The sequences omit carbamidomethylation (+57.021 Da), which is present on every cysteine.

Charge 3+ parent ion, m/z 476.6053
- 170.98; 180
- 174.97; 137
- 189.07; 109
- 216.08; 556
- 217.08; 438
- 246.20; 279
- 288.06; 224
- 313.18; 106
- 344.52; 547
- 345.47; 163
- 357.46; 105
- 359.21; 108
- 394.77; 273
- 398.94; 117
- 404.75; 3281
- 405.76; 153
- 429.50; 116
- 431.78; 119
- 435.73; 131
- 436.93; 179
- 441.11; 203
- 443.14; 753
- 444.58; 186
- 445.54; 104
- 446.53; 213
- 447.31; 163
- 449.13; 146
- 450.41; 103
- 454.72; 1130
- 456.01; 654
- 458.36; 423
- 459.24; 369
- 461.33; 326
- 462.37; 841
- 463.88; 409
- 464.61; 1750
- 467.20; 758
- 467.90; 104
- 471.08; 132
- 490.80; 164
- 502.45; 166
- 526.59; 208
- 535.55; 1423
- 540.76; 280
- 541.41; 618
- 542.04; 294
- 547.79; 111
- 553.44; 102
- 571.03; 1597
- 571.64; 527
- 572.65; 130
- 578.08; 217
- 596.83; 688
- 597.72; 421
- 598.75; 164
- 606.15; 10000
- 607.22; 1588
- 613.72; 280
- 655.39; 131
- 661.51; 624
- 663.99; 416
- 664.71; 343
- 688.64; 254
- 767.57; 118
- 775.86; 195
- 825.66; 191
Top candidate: TDAAKPRGELTLR
Chance of being right: 0.99
Modified residues: none
Chemical formula: C60H106N20O20
Calculated monoisotopic mass: 1426.7892 Da
Precursor error: +3.4 ppm
Share of listed intensity explained: 51%
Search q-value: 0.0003
Order not fixed by the main ion series: K5-E9, L10-R13
Peaks accounted for: 535.55 y9²⁺ | 606.15 y11²⁺ | 404.75 y11³⁺ | 663.99 y12²⁺ | 463.88 b9²⁺ | 462.37 y8-H2O²⁺ | 454.72 b9-H2O²⁺ | 571.03 y10²⁺ or b11²⁺

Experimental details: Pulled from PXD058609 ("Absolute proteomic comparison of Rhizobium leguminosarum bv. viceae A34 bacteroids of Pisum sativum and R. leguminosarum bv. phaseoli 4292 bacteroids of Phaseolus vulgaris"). The peptides result from digestion with trypsin. The spectra come from LTQ Orbitrap, and fragmentation was by CID. The fragment scans are low resolution (about ±0.5 m/z).